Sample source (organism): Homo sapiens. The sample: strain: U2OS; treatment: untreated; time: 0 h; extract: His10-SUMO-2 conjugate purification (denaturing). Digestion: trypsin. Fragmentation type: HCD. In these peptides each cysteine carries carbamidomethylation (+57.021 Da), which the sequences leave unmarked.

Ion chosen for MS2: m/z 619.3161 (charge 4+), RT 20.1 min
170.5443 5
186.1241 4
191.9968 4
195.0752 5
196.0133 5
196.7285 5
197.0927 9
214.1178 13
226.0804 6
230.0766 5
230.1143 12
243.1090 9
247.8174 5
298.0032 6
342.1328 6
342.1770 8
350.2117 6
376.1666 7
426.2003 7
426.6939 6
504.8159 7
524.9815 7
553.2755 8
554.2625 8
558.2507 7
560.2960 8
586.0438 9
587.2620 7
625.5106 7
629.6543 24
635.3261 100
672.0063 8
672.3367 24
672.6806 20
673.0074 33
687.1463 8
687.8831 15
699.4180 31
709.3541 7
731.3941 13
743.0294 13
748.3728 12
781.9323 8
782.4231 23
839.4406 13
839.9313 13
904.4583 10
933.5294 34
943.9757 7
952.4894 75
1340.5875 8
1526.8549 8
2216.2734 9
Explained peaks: 699.42 -> y6, 350.21 -> y6++, 933.53 -> y8, 687.88 -> y12++, 731.39 -> y13++, 781.93 -> y14++, 839.44 -> y15++, 952.49 -> y17++, 635.33 -> y17+++, 214.12 -> b2, 342.18 -> b3, 943.98 -> y17-NH3++, 197.09 -> b2-NH3, 426.20 -> b4-NH3, 553.28 -> b5-H2O, 554.26 -> b5-NH3, 186.12 -> a2, 230.11 -> int. QT, 243.11 -> int. NQ, 342.13 -> int. PED
Likeliest peptide: VNQTQPEDTSGQQKPHPGERLK (fairly high, 90%)
Share of listed intensity explained: 54%
Organism: Homo sapiens
Stretches of unproven order: V1-N2, T4-Q5, P6-E7, G11-K14, P15-H16, P17-K22